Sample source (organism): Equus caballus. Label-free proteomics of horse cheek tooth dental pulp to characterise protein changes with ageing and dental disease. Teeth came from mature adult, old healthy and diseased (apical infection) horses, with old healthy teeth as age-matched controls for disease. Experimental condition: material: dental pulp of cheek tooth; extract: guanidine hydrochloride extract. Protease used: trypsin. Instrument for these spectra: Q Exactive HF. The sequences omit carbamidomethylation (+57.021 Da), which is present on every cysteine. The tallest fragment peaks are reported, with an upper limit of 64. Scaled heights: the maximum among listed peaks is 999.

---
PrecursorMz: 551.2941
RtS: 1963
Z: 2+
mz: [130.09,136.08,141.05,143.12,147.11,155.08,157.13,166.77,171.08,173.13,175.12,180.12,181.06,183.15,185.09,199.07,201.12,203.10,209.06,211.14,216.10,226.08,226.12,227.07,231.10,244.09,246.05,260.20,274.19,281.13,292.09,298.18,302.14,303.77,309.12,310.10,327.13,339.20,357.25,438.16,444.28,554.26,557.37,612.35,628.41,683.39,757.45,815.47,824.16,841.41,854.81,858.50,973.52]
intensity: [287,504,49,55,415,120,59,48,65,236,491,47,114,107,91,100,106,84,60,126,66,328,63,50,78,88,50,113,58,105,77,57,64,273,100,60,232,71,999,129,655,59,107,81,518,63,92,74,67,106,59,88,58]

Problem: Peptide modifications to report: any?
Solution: No, nothing to report.

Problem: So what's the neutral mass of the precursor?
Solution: Neutral mass: 1100.574 Da; formula: (m/z − 1.00728) × 2.

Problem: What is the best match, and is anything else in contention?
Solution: ENTEAISPLK - very strong, 99%

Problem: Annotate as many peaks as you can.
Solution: y3 = 357.25 | y4 = 444.28 | y6 = 628.41 | y1 = 147.11 | b2-H2O = 226.08 | y1-NH3 = 130.09 | int. IS-CO = 173.13 | b3-H2O = 327.13 | int. PL = 211.14 | y2 = 260.20 | y5 = 557.37 | int. PL-CO = 183.15 | int. IS = 201.12 | y7 = 757.45 | int. SP = 185.09 | b2 = 244.09 | y8 = 858.50 | int. TE-CO = 203.10 | int. TE = 231.10 | a2 = 216.10 | int. TEA = 302.14 | int. ISP = 298.18 | b2-NH3 = 227.07